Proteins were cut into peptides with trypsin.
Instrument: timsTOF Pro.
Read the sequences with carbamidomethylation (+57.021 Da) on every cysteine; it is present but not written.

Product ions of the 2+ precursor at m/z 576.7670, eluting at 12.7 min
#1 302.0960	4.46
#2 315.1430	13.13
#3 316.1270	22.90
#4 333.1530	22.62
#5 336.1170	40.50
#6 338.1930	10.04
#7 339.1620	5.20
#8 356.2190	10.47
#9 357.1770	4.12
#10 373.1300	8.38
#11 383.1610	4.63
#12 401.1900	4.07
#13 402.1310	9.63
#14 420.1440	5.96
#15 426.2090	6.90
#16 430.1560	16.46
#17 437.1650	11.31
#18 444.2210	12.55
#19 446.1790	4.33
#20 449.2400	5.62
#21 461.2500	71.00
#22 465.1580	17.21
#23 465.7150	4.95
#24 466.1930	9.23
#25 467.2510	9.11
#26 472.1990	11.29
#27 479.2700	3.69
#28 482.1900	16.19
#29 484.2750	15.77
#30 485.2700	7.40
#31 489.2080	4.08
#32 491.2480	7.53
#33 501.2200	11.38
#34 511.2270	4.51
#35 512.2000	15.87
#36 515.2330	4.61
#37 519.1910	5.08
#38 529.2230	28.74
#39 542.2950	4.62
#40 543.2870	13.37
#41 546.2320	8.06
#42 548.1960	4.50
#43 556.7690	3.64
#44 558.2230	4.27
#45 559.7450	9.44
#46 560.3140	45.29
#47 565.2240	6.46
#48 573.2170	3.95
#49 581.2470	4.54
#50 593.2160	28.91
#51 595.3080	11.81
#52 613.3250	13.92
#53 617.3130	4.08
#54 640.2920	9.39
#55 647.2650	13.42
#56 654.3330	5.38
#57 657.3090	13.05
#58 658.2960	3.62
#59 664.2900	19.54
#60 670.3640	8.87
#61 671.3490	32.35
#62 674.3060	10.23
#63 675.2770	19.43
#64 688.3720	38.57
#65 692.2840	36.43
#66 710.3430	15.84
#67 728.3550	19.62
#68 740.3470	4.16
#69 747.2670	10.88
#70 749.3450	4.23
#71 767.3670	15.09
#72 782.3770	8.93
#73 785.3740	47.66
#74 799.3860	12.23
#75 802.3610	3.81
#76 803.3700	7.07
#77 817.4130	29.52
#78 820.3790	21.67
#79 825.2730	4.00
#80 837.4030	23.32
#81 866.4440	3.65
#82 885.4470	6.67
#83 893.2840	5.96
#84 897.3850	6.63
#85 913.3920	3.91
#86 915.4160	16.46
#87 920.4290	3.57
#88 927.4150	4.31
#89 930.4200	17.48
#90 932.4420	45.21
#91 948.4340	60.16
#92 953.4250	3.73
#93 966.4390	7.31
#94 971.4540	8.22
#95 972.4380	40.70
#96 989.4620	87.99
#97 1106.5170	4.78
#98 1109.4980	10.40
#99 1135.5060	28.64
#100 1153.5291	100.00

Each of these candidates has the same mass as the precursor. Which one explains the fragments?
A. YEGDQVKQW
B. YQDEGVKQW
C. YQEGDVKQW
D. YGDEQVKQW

YGDEQVKQW, listed as D.

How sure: 99%
Fragment ions: internal-GDE = 302.0960; y2-H2O = 315.1430; y2-NH3 = 316.1270; y2 = 333.1530; b3 = 336.1170; internal-EQV-H2O = 339.1620; internal-EQV = 357.1770; internal-DEQ = 373.1300; internal-GDEQ = 430.1560; a4 = 437.1650; y3-NH3 = 444.2210; y3 = 461.2500; b4 = 465.1580; b8-H2O^2+ = 465.7150; internal-DEQV = 472.1990; internal-EQVK = 485.2700; y4-NH3 = 543.2870; y4 = 560.3140; a5 = 565.2240; b5 = 593.2160; a6 = 664.2900; y5-NH3 = 671.3490; y5 = 688.3720; b6 = 692.2840; b7-H2O = 802.3610; y6 = 817.4130; b7 = 820.3790; y7-NH3 = 915.4160; b8-H2O = 930.4200; y7 = 932.4420; b8 = 948.4340; y8-H2O = 971.4540; y8-NH3 = 972.4380; y8 = 989.4620